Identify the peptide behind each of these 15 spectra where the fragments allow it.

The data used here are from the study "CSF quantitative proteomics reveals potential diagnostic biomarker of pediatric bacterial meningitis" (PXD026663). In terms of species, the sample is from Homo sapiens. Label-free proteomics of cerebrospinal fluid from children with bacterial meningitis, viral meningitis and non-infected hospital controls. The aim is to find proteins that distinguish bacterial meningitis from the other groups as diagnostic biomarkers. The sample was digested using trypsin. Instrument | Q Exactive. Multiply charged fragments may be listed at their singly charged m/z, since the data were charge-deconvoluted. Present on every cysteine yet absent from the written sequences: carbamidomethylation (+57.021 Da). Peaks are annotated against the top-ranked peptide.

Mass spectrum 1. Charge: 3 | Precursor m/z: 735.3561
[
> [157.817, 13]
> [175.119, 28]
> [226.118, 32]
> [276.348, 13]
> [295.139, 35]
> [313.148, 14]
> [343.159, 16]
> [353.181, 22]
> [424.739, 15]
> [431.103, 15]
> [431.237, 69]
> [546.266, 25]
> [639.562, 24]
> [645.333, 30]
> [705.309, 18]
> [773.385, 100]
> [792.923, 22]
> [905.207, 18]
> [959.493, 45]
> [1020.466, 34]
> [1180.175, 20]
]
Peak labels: y1 at 175.119 | y4 at 431.237 | y5 at 546.266 | y6 at 645.333 | y7 at 773.385 | y9 at 959.493 | b10 at 1020.466 | int. PQ at 226.118
First choice: VSYQLADGGEPQSVQVDGQAR, probability 90%
PTMs: none
Elemental formula: C92H146N28O35
Matched intensity: 60%
Neutral mass: 2203.046 Da

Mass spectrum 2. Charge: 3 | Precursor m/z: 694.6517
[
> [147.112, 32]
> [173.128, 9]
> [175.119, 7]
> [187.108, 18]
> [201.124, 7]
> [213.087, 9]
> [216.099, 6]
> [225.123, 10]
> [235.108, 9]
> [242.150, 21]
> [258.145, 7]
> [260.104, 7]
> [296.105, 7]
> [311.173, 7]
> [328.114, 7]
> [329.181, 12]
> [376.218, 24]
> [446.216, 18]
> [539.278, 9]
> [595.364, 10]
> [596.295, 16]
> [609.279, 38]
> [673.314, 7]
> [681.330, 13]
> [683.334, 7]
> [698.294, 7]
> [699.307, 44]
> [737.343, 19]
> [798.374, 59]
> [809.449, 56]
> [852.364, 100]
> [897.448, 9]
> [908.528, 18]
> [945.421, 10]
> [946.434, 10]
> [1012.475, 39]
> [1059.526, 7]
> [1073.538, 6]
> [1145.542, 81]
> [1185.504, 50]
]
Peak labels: y1 at 147.112 | y3 at 376.218 | y4 at 539.278 | y5 at 699.307 | y6 at 798.374 | y7 at 897.448 | y8 at 1012.475 | y11 2+ at 673.314 | b4 at 446.216 | b5 at 609.279 | b6 at 737.343 | b7 at 852.364 | b10 at 1185.504 | y2-NH3 at 258.145 | int. VC at 260.104
First choice: RTMGYQDFADVVCYTQK, probability 99%
PTMs: only the fixed ones
Elemental formula: C90H136N24O29S2
Matched intensity: 56%
Neutral mass: 2080.933 Da

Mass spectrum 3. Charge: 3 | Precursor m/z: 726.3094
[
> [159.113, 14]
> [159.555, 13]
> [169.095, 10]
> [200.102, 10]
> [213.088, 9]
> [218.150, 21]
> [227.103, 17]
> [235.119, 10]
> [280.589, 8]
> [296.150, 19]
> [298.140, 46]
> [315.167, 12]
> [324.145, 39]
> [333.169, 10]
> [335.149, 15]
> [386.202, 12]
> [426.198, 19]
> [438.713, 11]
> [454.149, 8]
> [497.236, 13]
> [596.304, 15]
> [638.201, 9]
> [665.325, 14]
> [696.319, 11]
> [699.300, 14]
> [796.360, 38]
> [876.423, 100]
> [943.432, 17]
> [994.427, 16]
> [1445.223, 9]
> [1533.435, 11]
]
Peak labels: y2 at 218.150 | y6 at 699.300 | y7 at 796.360 | y8 at 943.432 | b2 at 324.145 | b6 at 696.319 | y3-H2O at 315.167 | a2 at 296.150
First choice: HWIGSDCNTYFPHNDDAK, probability 90%
PTMs: only the fixed ones
Elemental formula: C95H129N27O31S
Matched intensity: 30%
Neutral mass: 2175.906 Da

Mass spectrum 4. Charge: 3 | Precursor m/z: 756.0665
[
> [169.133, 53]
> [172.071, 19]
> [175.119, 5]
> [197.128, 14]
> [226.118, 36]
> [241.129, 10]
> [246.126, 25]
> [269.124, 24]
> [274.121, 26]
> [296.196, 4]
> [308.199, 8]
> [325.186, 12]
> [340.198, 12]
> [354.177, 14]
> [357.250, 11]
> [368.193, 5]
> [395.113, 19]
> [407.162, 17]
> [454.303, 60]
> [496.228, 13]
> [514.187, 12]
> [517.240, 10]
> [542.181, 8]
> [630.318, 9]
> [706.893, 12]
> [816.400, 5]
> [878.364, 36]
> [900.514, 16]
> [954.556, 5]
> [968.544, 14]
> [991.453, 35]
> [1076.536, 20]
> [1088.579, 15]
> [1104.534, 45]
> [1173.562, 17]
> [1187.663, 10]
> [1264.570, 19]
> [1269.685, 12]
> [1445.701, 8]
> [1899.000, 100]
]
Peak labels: y3 at 357.250 | y4 at 454.303 | y9 at 954.556 | y11 at 1269.685 | y16 at 1899.000 | b2 at 172.071 | b3 at 269.124 | b4 at 368.193 | a3 at 241.129 | a4 at 340.198 | int. PPL at 308.199 | int. VPQ at 325.186 | int. PQQ at 354.177 | int. PQQY at 517.240 | int. PQQYLW at 816.400
First choice: GNPVPQQYLWEKEGSVPPLK, probability 90%
PTMs: none
Elemental formula: C105H160N26O30
Matched intensity: 38%
Neutral mass: 2265.178 Da

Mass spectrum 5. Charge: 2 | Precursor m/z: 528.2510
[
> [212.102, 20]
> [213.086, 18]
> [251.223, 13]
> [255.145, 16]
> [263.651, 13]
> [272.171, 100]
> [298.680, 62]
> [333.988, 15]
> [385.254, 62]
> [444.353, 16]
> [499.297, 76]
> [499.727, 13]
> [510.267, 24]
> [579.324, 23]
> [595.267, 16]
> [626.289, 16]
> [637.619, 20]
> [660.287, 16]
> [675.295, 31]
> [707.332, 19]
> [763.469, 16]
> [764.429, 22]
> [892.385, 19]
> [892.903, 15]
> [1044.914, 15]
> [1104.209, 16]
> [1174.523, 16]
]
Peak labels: y2 at 272.171 | b2 at 213.086 | y2-NH3 at 255.145
First choice: (pyro)-QTYFGGFPR, probability 90%
PTMs: cyclisation to pyroglutamate on the N-terminus
Elemental formula: C51H66N12O13
Matched intensity: 19%
Neutral mass: 1054.487 Da

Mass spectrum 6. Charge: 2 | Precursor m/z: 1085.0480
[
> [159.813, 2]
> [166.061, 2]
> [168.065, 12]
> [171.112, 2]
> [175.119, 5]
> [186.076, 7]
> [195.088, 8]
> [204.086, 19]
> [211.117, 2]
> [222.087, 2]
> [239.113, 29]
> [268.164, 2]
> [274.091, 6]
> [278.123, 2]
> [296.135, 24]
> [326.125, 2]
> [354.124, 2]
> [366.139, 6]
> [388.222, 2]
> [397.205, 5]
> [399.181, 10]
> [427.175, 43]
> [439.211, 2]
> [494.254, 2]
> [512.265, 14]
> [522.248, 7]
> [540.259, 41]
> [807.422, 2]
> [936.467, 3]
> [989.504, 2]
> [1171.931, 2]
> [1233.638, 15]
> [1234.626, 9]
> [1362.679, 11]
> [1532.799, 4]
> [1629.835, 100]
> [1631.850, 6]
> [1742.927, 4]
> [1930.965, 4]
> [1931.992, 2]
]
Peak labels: y1 at 175.119 | y10 at 1233.638 | y11 at 1362.679 | y14 at 1629.835 | y15 at 1742.927 | y17 at 1930.965 | b2 at 239.113 | b3 at 296.135 | b4 at 427.175 | b5 at 540.259 | b8 at 807.422 | b9 at 936.467 | b3-H2O at 278.123 | b5-H2O at 522.248 | a2 at 211.117 | a4 at 399.181 | a5 at 512.265 | int. GL at 171.112 | int. HG at 195.088 | int. LPG at 268.164 | int. PGLE at 397.205 | int. HGML at 439.211
First choice: THGMLPGLEPFSHYTLNVR, probability 99%
PTMs: none
Elemental formula: C98H149N27O27S
Matched intensity: 79%
Neutral mass: 2168.081 Da

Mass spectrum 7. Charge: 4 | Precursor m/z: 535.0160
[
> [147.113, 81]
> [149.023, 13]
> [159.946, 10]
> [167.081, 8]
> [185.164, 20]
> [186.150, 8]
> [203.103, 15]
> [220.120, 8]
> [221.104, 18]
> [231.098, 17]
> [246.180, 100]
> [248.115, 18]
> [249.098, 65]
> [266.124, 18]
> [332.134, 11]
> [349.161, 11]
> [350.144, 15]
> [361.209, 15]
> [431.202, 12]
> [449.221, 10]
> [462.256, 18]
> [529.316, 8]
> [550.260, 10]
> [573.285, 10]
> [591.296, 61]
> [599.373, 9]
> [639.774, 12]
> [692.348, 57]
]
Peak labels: y1 at 147.113 | y2 at 246.180 | y3 at 361.209 | y4 at 462.256 | y5 at 591.296 | y6 at 692.348 | b2 at 266.124 | y5-H2O at 573.285 | b2-H2O at 248.115 | b2-NH3 at 249.098 | b3-H2O at 349.161 | b3-NH3 at 350.144 | b4-NH3 at 449.221 | b5-NH3 at 550.260 | int. TT at 203.103 | int. TE at 231.098
First choice: QHTVTTTTKGENFTETDVK, probability 90%
PTMs: none
Elemental formula: C90H145N25O35
Matched intensity: 79%
Neutral mass: 2136.035 Da

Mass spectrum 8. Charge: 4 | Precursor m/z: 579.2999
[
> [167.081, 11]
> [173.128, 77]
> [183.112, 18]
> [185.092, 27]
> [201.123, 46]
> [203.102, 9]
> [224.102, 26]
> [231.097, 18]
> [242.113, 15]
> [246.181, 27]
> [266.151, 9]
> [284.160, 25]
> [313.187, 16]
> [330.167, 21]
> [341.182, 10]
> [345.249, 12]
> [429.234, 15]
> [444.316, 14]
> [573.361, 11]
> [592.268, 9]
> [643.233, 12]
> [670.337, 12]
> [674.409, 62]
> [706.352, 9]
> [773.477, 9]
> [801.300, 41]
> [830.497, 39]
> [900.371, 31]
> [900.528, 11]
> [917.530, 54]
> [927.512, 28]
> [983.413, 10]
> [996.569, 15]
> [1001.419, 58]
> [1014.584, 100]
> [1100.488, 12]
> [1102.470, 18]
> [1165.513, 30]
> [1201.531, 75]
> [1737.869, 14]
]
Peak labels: y2 at 246.181 | y3 at 345.249 | y3 2+ at 173.128 | y4 at 444.316 | y5 at 573.361 | y6 at 674.409 | y7 at 773.477 | y8 at 830.497 | y9 at 917.530 | y10 at 1014.584 | b2 at 201.123 | b12 at 1201.531 | y10-H2O at 996.569 | y17-H2O at 1737.869 | b2-H2O at 183.112 | b3-H2O at 284.160 | b12-H2O 2+ at 592.268 | int. PS-H2O at 167.081 | int. PS at 185.092 | int. TT at 203.102 | int. PSG-H2O at 224.102 | int. TE at 231.097 | int. PSG at 242.113 | int. VTE at 330.167 | int. VPSG at 341.182 | int. VTEV at 429.234
First choice: VTTVASHTSDSDVPSGVTEVVVK, probability 99%
PTMs: none
Elemental formula: C98H164N26O38
Matched intensity: 72%
Neutral mass: 2313.170 Da

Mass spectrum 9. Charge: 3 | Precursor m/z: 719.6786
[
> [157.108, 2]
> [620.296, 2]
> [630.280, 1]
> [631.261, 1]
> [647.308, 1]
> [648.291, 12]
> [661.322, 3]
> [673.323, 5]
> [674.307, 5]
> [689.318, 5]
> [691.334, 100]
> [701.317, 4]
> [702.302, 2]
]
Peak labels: y10 2+ at 620.296 | b6 at 691.334 | y6-H2O at 701.317 | y6-NH3 at 702.302 | b6-H2O at 673.323
First choice: EDFTVVVQPFFENVDM(ox)PK, probability 60%
Neutral mass: 2156.014 Da

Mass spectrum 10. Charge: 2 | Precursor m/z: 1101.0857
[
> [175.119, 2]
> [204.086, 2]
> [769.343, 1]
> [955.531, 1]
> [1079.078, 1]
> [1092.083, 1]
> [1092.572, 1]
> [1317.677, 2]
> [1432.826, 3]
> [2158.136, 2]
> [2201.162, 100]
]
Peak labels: y1 at 175.119 | y9 at 955.531 | y14 at 1432.826 | b6 at 769.343 | b12 at 1317.677 | precursor-H2O 2+ at 1092.083 | precursor-NH3 2+ at 1092.572 | precursor at 2201.162
First choice: FCGTFRPAPLVAPGNQVTLR, probability 60%
Neutral mass: 2200.157 Da

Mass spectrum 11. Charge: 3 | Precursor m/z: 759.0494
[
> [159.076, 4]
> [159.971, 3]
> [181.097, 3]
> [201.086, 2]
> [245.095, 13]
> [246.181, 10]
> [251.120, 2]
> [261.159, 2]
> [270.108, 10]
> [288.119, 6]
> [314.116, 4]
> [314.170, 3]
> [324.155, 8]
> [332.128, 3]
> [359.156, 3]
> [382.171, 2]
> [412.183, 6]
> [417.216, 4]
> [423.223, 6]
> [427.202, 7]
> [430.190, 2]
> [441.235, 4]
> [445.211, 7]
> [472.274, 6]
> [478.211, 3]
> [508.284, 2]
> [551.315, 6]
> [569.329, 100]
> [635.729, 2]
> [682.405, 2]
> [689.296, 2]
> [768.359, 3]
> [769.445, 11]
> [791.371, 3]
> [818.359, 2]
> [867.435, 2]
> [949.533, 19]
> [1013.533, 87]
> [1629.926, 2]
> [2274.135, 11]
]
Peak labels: y2 at 246.181 | y4 at 472.274 | y5 at 569.329 | y6 at 682.405 | y7 at 769.445 | y9 at 1013.533 | b2 at 159.076 | b3 at 288.119 | b4 at 359.156 | b5 at 430.190 | b8 at 689.296 | y5-H2O at 551.315 | y9-CH4SO at 949.533 | b3-H2O at 270.108 | b5-H2O at 412.183 | b9-H2O at 818.359 | int. EA at 201.086 | int. PM(ox) at 245.095 | int. FL at 261.159 | int. PM(ox)S-H2O at 314.116 | int. LEA at 314.170 | int. PPE at 324.155 | int. PM(ox)S at 332.128 | int. PPEV at 423.223 | int. IPM(ox)S at 445.211
First choice: GTEAAGAMFLEAIPM(ox)SIPPEVK, probability 99%
PTMs: oxidation on M15
Elemental formula: C101H163N23O32S2
Matched intensity: 86%
Neutral mass: 2274.126 Da

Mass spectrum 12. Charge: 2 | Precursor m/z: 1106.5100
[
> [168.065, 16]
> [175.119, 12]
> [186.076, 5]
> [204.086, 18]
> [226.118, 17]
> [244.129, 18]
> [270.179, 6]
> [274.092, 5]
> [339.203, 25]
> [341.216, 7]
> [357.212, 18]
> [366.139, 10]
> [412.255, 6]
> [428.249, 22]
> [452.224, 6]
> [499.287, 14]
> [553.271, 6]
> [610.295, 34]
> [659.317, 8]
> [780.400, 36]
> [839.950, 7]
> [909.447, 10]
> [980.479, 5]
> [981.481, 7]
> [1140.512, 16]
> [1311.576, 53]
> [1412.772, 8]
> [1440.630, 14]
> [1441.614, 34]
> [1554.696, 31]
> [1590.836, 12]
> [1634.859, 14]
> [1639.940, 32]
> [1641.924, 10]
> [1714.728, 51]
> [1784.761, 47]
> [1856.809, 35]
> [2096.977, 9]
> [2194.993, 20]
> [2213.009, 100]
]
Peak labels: y1 at 175.119 | y3 at 452.224 | y4 at 553.271 | y5 at 610.295 | y7 at 780.400 | y8 at 909.447 | y9 at 980.479 | y10 at 1140.512 | y12 at 1311.576 | y13 at 1440.630 | y16 at 1784.761 | y19 at 2096.977 | b2 at 244.129 | b3 at 357.212 | b4 at 428.249 | b5 at 499.287 | b6 at 659.317 | b2-H2O at 226.118 | b3-H2O at 339.203 | b18-H2O at 1856.809
First choice: DKLAACLEGNCAEGLGTNYR, probability 99%
PTMs: only the fixed ones
Elemental formula: C90H146N28O33S2
Matched intensity: 50%
Neutral mass: 2211.005 Da

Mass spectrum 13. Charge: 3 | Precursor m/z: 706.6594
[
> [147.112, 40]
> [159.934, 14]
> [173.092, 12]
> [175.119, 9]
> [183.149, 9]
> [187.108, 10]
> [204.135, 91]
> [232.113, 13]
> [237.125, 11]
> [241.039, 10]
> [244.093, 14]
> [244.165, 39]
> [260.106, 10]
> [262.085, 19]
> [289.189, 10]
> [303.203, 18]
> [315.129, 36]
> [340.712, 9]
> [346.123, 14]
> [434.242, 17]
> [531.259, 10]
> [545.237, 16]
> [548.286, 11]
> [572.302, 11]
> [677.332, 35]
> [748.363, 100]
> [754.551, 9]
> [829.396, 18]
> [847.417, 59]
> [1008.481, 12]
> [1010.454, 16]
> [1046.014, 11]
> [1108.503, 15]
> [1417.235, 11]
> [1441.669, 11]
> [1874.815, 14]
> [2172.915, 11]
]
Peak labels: y1 at 147.112 | y2 at 204.135 | y3 at 303.203 | y4 at 434.242 | y5 at 548.286 | y6 at 677.332 | y7 at 748.363 | y10 at 1108.503 | b6 at 572.302 | b10 at 1010.454 | b14 at 1441.669 | y2-NH3 at 187.108 | y5-NH3 at 531.259 | b9-H2O at 829.396 | int. TA at 173.092 | int. CV-CO at 232.113 | int. EN at 244.093 | int. CV at 260.106 | int. TC at 262.085 | int. AEN at 315.129
First choice: KVTAGDMGSYTCVAENMVGK, probability 90%
PTMs: only the fixed ones
Elemental formula: C87H144N24O31S3
Matched intensity: 65%
Neutral mass: 2116.956 Da

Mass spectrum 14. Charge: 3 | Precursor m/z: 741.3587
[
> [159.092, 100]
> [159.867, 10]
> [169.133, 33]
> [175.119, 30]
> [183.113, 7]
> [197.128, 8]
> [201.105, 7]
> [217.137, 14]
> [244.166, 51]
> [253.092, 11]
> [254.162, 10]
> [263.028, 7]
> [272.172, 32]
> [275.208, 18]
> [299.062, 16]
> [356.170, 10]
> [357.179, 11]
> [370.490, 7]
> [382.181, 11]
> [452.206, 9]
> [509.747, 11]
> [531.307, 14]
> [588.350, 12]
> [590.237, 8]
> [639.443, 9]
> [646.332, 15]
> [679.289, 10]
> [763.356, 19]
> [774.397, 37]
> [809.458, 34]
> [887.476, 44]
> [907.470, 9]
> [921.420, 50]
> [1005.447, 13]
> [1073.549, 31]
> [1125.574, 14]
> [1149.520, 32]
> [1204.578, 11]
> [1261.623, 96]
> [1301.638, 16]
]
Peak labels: y1 at 175.119 | y2 at 272.172 | y4 at 531.307 | y5 at 646.332 | y6 at 774.397 | y7 at 887.476 | y8 at 1073.549 | y9 at 1204.578 | y10 at 1301.638 | b6 at 763.356 | b6 2+ at 382.181 | b8 at 921.420 | b9 2+ at 509.747 | b10 at 1149.520 | y2-H2O at 254.162 | b8-H2O 2+ at 452.206 | int. LQD at 357.179 | immonium W at 159.092
First choice: RMQAFEASPMWLQDMKPR, probability 99%
PTMs: none
Elemental formula: C97H152N28O26S3
Matched intensity: 54%
Neutral mass: 2221.054 Da

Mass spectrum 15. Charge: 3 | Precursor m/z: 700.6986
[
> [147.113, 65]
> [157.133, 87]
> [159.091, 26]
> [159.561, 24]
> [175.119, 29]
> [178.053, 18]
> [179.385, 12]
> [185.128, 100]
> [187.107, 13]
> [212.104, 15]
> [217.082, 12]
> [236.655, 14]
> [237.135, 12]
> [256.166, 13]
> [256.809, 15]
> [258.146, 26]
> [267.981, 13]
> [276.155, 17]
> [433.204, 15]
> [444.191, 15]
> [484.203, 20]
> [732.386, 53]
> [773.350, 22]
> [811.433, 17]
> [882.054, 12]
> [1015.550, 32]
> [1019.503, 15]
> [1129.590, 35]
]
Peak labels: y1 at 175.119 | y3 at 433.204 | y6 at 732.386 | y9 at 1015.550 | y10 at 1129.590 | b2 at 185.128 | b3 at 256.166 | a2 at 157.133 | int. SV at 187.107 | int. NP at 212.104 | int. SE at 217.082
First choice: IAASEEELKNPSVSLVEER, probability 90%
PTMs: none
Elemental formula: C89H150N24O34
Matched intensity: 54%
Neutral mass: 2099.074 Da